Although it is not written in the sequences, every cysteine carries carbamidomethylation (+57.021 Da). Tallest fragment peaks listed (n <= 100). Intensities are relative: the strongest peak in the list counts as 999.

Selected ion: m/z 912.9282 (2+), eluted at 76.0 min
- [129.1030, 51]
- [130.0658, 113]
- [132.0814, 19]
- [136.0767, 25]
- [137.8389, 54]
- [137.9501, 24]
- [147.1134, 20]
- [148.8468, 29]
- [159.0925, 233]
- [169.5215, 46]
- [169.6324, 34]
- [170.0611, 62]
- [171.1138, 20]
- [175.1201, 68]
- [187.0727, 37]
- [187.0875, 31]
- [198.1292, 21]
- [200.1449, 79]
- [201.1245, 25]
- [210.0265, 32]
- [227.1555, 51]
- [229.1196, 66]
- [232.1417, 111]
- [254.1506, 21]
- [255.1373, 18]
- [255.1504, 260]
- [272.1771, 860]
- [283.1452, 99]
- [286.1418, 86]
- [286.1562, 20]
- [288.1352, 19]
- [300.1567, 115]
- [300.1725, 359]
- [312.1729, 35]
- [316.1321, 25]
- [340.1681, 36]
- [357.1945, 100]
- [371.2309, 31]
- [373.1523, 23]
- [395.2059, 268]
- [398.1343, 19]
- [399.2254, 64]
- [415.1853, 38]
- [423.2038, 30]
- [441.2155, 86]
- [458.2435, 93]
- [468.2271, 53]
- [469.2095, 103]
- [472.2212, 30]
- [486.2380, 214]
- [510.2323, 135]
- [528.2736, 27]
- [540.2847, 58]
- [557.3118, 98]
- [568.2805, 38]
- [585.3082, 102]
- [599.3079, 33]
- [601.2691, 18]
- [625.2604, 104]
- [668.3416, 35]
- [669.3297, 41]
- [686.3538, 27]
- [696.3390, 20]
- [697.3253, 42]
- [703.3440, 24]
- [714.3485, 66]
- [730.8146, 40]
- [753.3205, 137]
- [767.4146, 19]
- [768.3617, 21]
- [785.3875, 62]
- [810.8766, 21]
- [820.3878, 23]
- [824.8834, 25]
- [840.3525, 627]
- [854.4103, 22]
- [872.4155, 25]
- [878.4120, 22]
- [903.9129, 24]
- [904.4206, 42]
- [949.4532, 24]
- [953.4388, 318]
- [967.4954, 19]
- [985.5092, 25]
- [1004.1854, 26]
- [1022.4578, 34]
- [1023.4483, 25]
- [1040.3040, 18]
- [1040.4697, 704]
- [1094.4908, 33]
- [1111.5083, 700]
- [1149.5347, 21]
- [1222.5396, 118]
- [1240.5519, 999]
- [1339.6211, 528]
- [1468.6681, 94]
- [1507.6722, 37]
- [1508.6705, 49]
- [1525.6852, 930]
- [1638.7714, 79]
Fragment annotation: 175.1201 [y1+], 232.1417 [y2+], 395.2059 [y3+], 510.2323 [y4+], 625.2604 [y5+], 753.3205 [y6+], 840.3525 [y7+], 953.4388 [y8+], 1040.4697 [y9+], 1111.5083 [y10+], 1240.5519 [y11+], 1339.6211 [y12+], 1468.6681 [y13+], 1525.6852 [y14+], 1638.7714 [y15+], 300.1725 [b2+], 357.1945 [b3+], 486.2380 [b4+], 585.3082 [b5+], 714.3485 [b6+], 785.3875 [b7+], 872.4155 [b8+], 985.5092 [b9+], 1022.4578 [y9-H2O+], 1023.4483 [y9-NH3+], 1094.4908 [y10-NH3+], 1222.5396 [y11-H2O+], 1507.6722 [y14-H2O+], 1508.6705 [y14-NH3+], 810.8766 [y15-H2O++], 468.2271 [b4-H2O+], 696.3390 [b6-H2O+], 854.4103 [b8-H2O+], 967.4954 [b9-H2O+], 272.1771 [a2+], 458.2435 [a4+], 557.3118 [a5+], 686.3538 [a6+], 904.4206 [parent-NH3++], 171.1138 [LG internal], 187.0727 [GE internal], 201.1245 [SL internal], 229.1196 [EV internal], 286.1418 [GEV internal], 300.1567 [LGE internal], 399.2254 [LGEV internal], 415.1853 [GEVE internal], 136.0767 [immonium Y], 159.0925 [immonium W]
Putative peptide: WLGEVEASLSQDDYGR
How sure: almost certain, 99%
Mods: none | Chemical formula: C79H117N21O29 | Calculated mass: 1823.8326 Da | Mass error: +5.1 ppm | Explained intensity: 81% | Bonds covered: 15 of 15 | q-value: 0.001

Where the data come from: Conditions of this sample: organism: Montipora capitata; material: skeletal matrix; treatment: non-bleached. Peptides were produced with trypsin as the protease. Measured on Q Exactive (HCD).